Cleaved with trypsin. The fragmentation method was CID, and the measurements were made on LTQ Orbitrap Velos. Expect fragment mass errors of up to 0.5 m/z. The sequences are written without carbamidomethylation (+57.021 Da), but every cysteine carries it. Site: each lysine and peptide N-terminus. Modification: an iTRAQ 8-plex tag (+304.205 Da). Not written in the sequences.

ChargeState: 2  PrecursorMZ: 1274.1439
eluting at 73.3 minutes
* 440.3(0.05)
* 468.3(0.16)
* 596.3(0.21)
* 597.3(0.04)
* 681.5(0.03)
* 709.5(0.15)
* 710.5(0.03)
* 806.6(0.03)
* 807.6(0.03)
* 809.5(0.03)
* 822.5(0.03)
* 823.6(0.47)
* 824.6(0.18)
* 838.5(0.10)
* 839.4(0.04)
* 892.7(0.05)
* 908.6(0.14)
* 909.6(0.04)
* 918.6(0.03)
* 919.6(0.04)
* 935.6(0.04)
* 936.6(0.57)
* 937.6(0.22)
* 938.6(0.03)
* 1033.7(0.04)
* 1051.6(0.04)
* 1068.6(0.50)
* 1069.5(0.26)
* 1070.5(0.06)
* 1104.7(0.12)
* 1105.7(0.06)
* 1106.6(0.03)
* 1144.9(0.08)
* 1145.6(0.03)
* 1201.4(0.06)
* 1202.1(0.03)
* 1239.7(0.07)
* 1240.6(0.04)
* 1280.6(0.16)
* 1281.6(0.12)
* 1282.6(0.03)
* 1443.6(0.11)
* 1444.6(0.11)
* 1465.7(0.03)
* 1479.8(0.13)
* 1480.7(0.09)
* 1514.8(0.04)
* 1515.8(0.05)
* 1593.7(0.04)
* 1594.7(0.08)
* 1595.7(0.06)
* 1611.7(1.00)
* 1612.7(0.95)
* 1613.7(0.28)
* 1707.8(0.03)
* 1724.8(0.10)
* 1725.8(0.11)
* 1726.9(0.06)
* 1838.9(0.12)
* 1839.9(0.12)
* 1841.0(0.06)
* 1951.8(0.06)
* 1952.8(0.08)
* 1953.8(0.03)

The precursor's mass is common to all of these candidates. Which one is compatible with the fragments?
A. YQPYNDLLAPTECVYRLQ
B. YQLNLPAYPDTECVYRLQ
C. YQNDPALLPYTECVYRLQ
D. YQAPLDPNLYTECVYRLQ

Choice B, YQLNLPAYPDTECVYRLQ. The number of matched b and y ions is 8 for A, 21 for B, 11 for C and 9 for D.

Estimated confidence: 99%
Fragment ions: y13+ (1611.7) | y13+ 13C (1612.7) | b5+ (936.6) | y8+ (1068.6) | b4+ (823.6) | y8+ 13C (1069.5) | b5+ 13C (937.6) | b2+ (596.3) | b4+ 13C (824.6) | y10+ (1280.6) | b1+ (468.3) | b3+ (709.5) | a5+ (908.6) | b10+ (1479.8) | b7+ (1104.7) | y10+ 13C (1281.6) | y15+ 13C (1839.9) | y15+ (1838.9) | y11+ (1443.6) | y14+ 13C (1725.8) | y11+ 13C (1444.6) | y14+ (1724.8) | y6+ (838.5) | b10+ 13C (1480.7) | b16++ (1144.9) | y13-NH3+ (1594.7) | a8+ (1239.7) | y13-NH3+ 13C (1595.7) | b7+ 13C (1105.7) | a1+ (440.3) | b2+ 13C (597.3) | y13-H2O+ (1593.7) | y6+ 13C (839.4) | y8-NH3+ (1051.6) | b6+ (1033.7) | y12+ (1514.8) | b5-NH3+ (919.6) | a3+ (681.5) | b5-H2O+ (918.6) | b3+ 13C (710.5) | y14-NH3+ (1707.8)